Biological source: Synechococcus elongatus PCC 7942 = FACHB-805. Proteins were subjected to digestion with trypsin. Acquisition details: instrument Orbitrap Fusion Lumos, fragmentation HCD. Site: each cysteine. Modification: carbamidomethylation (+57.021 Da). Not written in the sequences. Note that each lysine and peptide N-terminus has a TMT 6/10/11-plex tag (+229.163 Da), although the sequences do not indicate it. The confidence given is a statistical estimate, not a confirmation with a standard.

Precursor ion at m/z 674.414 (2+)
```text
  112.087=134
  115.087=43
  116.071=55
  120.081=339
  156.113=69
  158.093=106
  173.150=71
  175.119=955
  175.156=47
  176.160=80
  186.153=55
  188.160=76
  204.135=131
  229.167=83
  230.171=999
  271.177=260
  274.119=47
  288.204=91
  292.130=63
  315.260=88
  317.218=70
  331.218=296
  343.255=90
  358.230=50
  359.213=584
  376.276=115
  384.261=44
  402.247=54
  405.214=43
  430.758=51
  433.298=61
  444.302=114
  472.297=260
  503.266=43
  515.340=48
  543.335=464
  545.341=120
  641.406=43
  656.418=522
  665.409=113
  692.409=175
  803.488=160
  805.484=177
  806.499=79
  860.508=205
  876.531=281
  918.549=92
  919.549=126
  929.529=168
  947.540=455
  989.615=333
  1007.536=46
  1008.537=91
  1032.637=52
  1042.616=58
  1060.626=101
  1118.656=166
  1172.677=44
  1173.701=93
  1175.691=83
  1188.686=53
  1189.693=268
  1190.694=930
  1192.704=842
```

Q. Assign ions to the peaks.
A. 230.17: intact tag, 175.12: y(1), 359.21: b(1), 656.42: b(4), 543.34: b(3), 947.54: b(7), 120.08: F immonium, 989.62: y(9), 331.22: a(1), 876.53: y(8), 271.18: y(2)-NH3, 472.30: b(2), 860.51: b(6), 692.41: y(6), 929.53: b(7)-H2O, 803.49: b(5), 112.09: R-NH3 immonium, 919.55: a(7), 545.34: y(5), 444.30: a(2), 665.41: precursor-H2O++, 158.09: y(1)-NH3, 1060.63: b(8), 1173.70: b(9), 288.20: y(2), 292.13: int FGS, 1042.62: b(8)-H2O, 1032.64: a(8), 515.34: a(3), 274.12: int FGS-H2O, 384.26: y(3)-NH3, 405.21: int LFGS

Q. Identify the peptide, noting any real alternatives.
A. ELALFGSILR - very high, 99%

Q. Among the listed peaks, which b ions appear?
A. b1, b2, b3, b4, b5, b6, b7, b8 and b9.